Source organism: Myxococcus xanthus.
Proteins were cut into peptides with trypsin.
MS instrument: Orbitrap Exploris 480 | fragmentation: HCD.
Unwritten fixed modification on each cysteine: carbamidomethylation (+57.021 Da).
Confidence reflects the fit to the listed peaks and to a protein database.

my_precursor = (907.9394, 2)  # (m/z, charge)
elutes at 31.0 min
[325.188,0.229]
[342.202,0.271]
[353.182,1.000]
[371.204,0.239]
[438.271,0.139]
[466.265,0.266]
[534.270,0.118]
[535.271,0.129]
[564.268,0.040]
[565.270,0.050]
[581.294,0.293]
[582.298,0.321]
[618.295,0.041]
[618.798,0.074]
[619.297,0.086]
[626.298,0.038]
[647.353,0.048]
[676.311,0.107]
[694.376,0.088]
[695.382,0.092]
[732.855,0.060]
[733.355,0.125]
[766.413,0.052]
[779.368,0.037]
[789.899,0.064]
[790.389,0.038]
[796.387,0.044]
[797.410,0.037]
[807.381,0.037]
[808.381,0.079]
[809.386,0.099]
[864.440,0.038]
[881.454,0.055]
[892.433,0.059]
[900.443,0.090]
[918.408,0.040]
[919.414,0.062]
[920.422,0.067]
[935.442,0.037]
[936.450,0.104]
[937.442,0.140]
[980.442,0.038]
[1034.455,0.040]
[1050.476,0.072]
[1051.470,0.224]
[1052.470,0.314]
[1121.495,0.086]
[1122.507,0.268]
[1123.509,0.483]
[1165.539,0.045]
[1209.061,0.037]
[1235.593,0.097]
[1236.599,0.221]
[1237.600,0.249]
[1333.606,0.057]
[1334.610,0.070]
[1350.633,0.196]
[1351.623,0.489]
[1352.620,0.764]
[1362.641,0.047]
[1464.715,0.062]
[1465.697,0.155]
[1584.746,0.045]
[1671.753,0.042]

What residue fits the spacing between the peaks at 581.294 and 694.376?
Taking the difference yields 113.082, in agreement with leucine or isoleucine (L/I), residue mass 113.084.

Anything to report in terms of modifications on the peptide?
Yes, the peptide is modified: cyclisation to pyroglutamate on the N-terminus.

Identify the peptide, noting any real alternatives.
(-17.03)-QQLIDLADQCLYHSK
ID confidence: 99%

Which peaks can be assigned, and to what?
m/z 325.188: a3
m/z 342.202: internal LID
m/z 353.182: b3
m/z 371.204: y3
m/z 438.271: a4
m/z 466.265: b4
m/z 534.270: y4
m/z 564.268: b5-NH3
m/z 581.294: b5
m/z 647.353: y5
m/z 694.376: b6
m/z 807.381: y6
m/z 918.408: y7-NH3
m/z 935.442: y7
m/z 1050.476: y8
m/z 1121.495: y9

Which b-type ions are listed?
b3, b4, b5 and b6.

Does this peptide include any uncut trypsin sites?
Missed cleavages: none.